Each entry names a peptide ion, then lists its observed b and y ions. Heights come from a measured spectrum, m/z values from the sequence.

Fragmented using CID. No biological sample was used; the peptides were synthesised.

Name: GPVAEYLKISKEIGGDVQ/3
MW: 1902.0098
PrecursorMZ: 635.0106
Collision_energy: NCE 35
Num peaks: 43
246.145 74 y2
254.150 69 b3
325.187 55 b4
361.172 15 y3
418.193 44 y4
423.222 2 y8²⁺
429.740 17 b8²⁺
454.230 76 b5
466.738 18 y9²⁺
475.215 122 y5
486.282 23 b9²⁺
523.280 17 y10²⁺
529.798 42 b10²⁺
587.327 72 y11²⁺
588.299 46 y6
593.845 37 b11²⁺
617.293 87 b6
643.869 22 y12²⁺
658.366 57 b12²⁺
714.909 565 b13²⁺
717.341 77 y7
725.401 137 y13²⁺
730.377 174 b7
743.419 262 b14²⁺
771.930 138 b15²⁺
789.922 370 y14²⁺
825.441 999 y15²⁺
829.443 688 b16²⁺
845.436 45 y8
858.472 77 b8
874.975 362 y16²⁺
923.501 4 y17²⁺
932.468 55 y9
971.556 114 b9
1045.552 24 y10
1058.588 153 b10
1173.647 3 y11
1186.683 16 b11
1286.731 4 y12
1315.726 4 b12
1428.810 5 b13
1485.831 1 b14
1542.853 4 b15

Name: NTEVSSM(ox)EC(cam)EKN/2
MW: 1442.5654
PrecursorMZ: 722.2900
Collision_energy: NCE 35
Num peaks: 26
216.098 108 b2
261.156 69 y2
345.140 179 b3
390.198 50 y3
413.657 1 y6²⁺
444.209 253 b4
457.173 4 y7²⁺
500.689 23 y8²⁺
531.241 89 b5
550.223 139 y9²⁺
550.229 139 y4
614.745 63 y10²⁺
618.273 20 b6
656.263 242 b11²⁺
665.268 92 y11²⁺
679.272 133 y5
765.308 48 b7
826.307 86 y6
894.351 97 b8
913.339 297 y7
1000.371 999 y8
1054.382 78 b9
1099.439 366 y9
1183.424 356 b10
1228.482 158 y10
1311.519 61 b11

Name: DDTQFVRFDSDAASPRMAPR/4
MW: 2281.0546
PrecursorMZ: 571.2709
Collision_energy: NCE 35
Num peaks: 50
175.119 12 y1
231.061 76 b2
243.139 2 y6³⁺
272.150 57 y7³⁺
272.172 57 y2
315.679 4 y5²⁺
319.508 3 y9³⁺
332.109 61 b3
343.209 3 y3
357.850 14 y10³⁺
364.205 11 y6²⁺
386.861 16 y11³⁺
407.721 30 y7²⁺
425.203 30 y12³⁺
431.706 64 b7²⁺
443.240 134 y8²⁺
460.167 37 b4
474.226 48 y13³⁺
474.249 48 y4
478.758 285 y9²⁺
505.241 180 b8²⁺
536.272 200 y10²⁺
559.283 462 y15³⁺
562.754 999 b9²⁺
579.788 430 y11²⁺
606.270 82 b10²⁺
607.236 123 b5
630.350 18 y5
637.301 90 y12²⁺
647.292 16 b17³⁺
663.784 88 b11²⁺
684.674 368 y18³⁺
699.302 71 b12²⁺
703.322 15 b19³⁺
706.304 155 b6
710.836 283 y13²⁺
723.016 110 y19³⁺
727.403 44 y6
734.821 23 b13²⁺
778.337 11 b14²⁺
814.435 5 y7
862.405 27 b7
885.472 3 y8
970.434 1 b17²⁺
1005.952 1 b18²⁺
1009.474 3 b8
1026.508 1 y18²⁺
1054.479 2 b19²⁺
1071.536 1 y10
1124.501 5 b9

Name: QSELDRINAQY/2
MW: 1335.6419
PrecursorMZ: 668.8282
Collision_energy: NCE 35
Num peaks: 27
182.081 1 y1
216.098 26 b2
310.140 154 y2
345.140 38 b3
365.180 12 b6²⁺
381.177 92 y3
440.220 22 y7²⁺
458.225 37 b4
478.743 56 b8²⁺
495.220 92 y4
496.762 59 y8²⁺
514.262 182 b9²⁺
561.283 196 y9²⁺
573.251 37 b5
578.291 999 b10²⁺
604.799 9 y10²⁺
608.304 47 y5
729.353 55 b6
764.405 99 y6
842.437 160 b7
879.432 99 y7
956.480 173 b8
992.516 79 y8
1027.517 232 b9
1121.559 78 y9
1155.575 21 b10
1208.591 6 y10

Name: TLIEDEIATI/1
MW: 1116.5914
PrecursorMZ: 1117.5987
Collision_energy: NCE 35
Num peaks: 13
328.223 20 b3
417.271 5 y4
457.266 43 b4
546.313 13 y5
572.293 87 b5
661.340 14 y6
701.335 308 b6
790.383 34 y7
814.419 613 b7
885.456 777 b8
903.467 34 y8
986.504 999 b9
1016.551 14 y9